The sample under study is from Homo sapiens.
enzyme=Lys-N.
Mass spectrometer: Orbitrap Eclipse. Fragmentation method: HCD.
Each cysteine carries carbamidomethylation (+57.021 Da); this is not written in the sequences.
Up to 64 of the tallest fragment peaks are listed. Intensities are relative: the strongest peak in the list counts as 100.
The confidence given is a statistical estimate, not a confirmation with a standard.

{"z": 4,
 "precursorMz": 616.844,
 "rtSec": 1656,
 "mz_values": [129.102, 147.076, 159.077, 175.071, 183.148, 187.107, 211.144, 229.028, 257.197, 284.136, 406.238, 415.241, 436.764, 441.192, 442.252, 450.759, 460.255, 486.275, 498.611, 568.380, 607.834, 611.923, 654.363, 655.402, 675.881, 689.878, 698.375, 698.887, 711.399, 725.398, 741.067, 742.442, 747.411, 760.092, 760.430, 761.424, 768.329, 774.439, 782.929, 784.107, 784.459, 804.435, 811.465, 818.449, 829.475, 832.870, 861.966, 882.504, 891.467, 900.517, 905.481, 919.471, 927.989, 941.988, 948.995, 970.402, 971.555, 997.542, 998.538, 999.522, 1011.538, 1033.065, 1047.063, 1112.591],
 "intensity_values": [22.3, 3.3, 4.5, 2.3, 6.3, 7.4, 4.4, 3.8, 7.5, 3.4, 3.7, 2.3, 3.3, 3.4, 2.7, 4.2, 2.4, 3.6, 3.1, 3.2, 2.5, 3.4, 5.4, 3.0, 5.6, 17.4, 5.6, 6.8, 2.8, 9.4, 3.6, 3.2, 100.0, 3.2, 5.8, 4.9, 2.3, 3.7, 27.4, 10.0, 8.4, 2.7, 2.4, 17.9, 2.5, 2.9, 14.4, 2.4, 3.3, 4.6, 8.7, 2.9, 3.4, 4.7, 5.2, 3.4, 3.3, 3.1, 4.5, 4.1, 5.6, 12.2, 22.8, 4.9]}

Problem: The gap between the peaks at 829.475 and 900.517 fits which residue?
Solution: The match is alanine (A): gap 71.042, residue mass 71.037.

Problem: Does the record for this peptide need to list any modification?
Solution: Negative.

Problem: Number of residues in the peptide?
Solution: The peptide is 24 residues long.

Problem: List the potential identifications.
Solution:
  KKPLTSSSAAPQRPISTQRTAAAP, probability 99%

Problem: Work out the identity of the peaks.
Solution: y2 = 187.107, y11 = 1112.591, y13 2+ = 698.887, y14 2+ = 747.411, y14 3+ = 498.611, y15 2+ = 782.929, y16 2+ = 818.449, y17 2+ = 861.966, y18 2+ = 905.481, y19 2+ = 948.995, y20 2+ = 999.522, b2 = 257.197, b2 2+ = 129.102, b5 = 568.380, b7 = 742.442, b8 = 829.475, b8 2+ = 415.241, b9 = 900.517, b9 2+ = 450.759, b10 = 971.555, b10 2+ = 486.275, b22 3+ = 760.092, y10-H2O = 997.542, y13-H2O 2+ = 689.878, y21-H2O 2+ = 1047.063, b8-H2O = 811.465, b8-H2O 2+ = 406.238, b9-H2O = 882.504, b9-NH3 2+ = 442.252, int. SS-CO = 147.076, int. SA = 159.077, int. SS = 175.071, int. PL-CO = 183.148, int. PL = 211.144, b22 3+ M+1 = 760.430